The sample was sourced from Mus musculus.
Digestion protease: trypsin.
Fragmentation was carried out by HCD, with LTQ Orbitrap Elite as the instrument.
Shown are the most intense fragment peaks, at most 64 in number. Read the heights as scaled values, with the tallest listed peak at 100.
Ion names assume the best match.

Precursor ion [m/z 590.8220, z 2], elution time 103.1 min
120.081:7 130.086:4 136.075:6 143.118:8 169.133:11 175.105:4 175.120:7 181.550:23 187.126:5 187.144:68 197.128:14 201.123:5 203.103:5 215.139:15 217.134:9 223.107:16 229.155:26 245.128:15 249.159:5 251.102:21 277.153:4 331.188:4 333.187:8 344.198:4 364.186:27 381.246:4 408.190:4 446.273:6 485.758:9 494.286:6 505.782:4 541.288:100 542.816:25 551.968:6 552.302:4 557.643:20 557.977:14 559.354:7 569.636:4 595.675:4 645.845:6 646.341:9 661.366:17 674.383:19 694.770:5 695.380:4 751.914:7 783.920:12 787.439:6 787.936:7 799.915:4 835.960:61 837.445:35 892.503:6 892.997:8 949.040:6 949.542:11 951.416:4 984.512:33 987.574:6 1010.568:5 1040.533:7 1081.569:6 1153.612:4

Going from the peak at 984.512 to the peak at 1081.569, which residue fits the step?
With a residue mass of 97.053, proline (P) matches the gap of 97.057.

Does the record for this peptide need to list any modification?
No.

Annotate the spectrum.
y1 +R at 175.120; y3 +SA at 333.187; y4 +L at 446.273; y5 +L at 559.354; y6 +D at 674.383; y7 +Y at 837.445; y8 +F at 984.512; y9 +P at 1081.569; y9^2 at 541.288; b2 +VP at 197.128; b3 +F at 344.198; a2 at 169.133; internal PFY at 408.190; Imm-F at 120.081; Imm-Y at 136.075

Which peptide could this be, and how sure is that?
VPFYDLLSAR
Probability: 99%

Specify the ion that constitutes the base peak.
At m/z 541.288: y9^2, corresponding to the last 9 residues (PFYDLLSAR), charge 2+.